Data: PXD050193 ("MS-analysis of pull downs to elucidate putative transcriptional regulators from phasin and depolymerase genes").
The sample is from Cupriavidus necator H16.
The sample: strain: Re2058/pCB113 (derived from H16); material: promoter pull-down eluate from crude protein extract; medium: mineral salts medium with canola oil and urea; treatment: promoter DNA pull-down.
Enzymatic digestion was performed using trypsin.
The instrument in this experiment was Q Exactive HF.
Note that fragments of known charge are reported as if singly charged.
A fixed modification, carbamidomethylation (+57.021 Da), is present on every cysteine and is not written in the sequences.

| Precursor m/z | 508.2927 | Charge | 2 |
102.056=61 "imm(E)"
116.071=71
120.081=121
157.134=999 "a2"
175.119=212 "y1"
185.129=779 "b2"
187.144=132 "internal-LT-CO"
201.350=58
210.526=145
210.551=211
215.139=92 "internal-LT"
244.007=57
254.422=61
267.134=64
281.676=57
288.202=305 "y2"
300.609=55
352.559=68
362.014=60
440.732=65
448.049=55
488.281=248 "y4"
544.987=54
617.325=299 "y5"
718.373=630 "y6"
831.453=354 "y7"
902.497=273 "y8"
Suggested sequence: LALTEAELR
Probability: 0.99
Calculated monoisotopic mass: 1014.5710 Da
Error: -0.1 ppm
Intensity explained: 78%
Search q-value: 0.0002
Protein match: Activator of osmoprotectant transporter (H16_B0976, Q0K2K7)
Residues: 94-102
Neutral mass: 1014.571 Da
Stretches of unproven order: A6-E7